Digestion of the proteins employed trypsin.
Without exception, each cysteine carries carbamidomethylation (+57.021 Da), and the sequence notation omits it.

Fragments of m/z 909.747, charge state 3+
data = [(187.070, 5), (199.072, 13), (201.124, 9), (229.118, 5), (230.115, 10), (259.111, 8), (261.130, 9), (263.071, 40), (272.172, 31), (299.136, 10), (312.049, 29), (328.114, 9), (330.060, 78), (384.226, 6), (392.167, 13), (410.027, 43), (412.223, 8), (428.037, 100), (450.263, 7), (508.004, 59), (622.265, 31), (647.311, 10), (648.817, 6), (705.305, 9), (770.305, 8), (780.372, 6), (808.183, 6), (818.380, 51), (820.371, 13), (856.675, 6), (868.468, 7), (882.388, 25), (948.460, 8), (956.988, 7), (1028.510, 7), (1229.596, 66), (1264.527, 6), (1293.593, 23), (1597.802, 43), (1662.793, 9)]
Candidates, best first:
#1 DM[+15.9949]EFVQYHPTGLPGSGILM[+15.9949]TEGCR (0.90)
Modifications: oxidation on M2 and oxidation on M19
Chemical formula: C116H179N31O39S3
Theoretical neutral mass: 2726.2139 Da
Explained intensity: 40%
Bonds covered: 6 of 23
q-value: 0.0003
Precursor neutral mass: 2726.219 Da
Interpreted peaks: b2-CH4SO 199.072, b2 263.071, b3-CH4SO 328.114, y3 392.167, y5 622.265, y12++ 647.311, y6-CH4SO 705.305, y7-CH4SO 818.380, y7 882.388, y12-CH4SO 1229.596, b10 1264.527, y12 1293.593, y16-CH4SO 1597.802